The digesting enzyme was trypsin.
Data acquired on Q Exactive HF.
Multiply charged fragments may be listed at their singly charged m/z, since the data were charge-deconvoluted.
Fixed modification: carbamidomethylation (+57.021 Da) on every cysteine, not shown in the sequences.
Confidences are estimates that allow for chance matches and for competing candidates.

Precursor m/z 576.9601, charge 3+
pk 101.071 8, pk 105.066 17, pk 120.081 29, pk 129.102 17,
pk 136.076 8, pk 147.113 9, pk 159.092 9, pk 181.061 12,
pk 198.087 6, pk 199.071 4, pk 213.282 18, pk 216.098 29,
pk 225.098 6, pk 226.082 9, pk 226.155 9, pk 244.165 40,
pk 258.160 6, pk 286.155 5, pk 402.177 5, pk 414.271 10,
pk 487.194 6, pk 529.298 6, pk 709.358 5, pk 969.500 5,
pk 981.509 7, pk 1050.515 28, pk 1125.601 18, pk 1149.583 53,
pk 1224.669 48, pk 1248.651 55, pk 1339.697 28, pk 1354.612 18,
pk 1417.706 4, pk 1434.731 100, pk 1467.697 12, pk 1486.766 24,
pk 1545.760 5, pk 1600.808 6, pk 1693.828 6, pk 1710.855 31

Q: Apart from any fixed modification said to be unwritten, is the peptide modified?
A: Yes, deamidation on N12.

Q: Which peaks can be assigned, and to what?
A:
* 147.113 = y1 +K
* 244.165 = y2 +P
* 414.271 = y4 +GL
* 529.298 = y5 +N(+0.98)
* 969.500 = y10
* 1125.601 = y11 +R
* 1224.669 = y12 +V
* 1339.697 = y13 +D
* 1486.766 = y14 +F
* 1600.808 = y15 +N
* 129.102 = y1-H2O
* 226.155 = y2-H2O
* 225.098 = b2-H2O
* 226.082 = b2-NH3
* 487.194 = b4-H2O
* 1354.612 = b13-H2O
* 1467.697 = b14-H2O
* 101.071 = a1
* 198.087 = int SGA-H2O
* 216.098 = int SGA
* 120.081 = imm. F

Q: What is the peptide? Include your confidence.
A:
1. QNFDVRPQSGAN(+0.98)GLPK [0.98]

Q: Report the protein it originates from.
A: Sarcoplasmic/endoplasmic reticulum calcium ATPase regulator ARLN (ARLN, Q8WVX3), residues 26 to 41.

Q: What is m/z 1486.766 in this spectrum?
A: m/z 1486.766 represents y14, namely the last 14 residues (FDVRPQSGANGLPK), charge 1+.